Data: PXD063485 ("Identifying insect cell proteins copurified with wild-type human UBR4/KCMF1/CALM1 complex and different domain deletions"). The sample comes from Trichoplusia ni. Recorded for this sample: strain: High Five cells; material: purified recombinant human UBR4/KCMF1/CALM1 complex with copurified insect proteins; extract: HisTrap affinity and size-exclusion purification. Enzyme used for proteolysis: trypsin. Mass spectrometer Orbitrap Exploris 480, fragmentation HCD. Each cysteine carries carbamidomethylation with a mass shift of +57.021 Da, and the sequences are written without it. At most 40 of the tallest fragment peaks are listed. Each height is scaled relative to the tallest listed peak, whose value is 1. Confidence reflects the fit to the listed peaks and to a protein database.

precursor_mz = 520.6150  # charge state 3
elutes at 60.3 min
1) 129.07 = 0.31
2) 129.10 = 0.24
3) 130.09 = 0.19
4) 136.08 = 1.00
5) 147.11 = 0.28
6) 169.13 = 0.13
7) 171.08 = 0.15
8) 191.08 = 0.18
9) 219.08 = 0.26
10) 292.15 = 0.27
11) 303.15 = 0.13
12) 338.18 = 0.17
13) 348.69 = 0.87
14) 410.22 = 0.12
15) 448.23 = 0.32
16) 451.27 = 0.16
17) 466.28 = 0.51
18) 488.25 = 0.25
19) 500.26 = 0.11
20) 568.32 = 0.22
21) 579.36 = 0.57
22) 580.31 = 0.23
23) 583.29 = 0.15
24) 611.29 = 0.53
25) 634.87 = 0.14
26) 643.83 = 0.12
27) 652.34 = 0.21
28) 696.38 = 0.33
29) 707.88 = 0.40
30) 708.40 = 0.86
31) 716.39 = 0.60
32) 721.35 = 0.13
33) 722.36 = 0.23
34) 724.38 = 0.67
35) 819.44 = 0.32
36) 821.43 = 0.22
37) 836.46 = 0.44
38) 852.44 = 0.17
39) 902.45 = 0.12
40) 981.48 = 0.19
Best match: GAYRYIQELYRK
Confidence: confident, 99%
Molecular formula: C72H110N20O19 | Calculated monoisotopic mass: 1558.8256 Da | Precursor mass error: -1.6 ppm | Intensity explained: 66% | Cleavages seen: 9 of 11 | From protein: Ribosomal protein L15 (LOC113505787, A0A7E5WU94) | Residues: 2-13 | Organism: Trichoplusia ni | Observed mass: 1558.823 Da | Residues the ladder does not order: G1-A2, Y10-R11
Assigned peaks: b2 (129.07), y1-H2O (129.10), y1-NH3 (130.09), imm(Y) (136.08), y1 (147.11), y6-NH3²⁺ (410.22), b4 (448.23), y3 (466.28), y4 (579.36), b5 (611.29), y9²⁺ (634.87), a6 (696.38), y10-NH3²⁺ (707.88), y5 (708.40), y10²⁺ (716.39), b6 (724.38), y6-NH3 (819.44), y6 (836.46), b7 (852.44), b8 (981.48)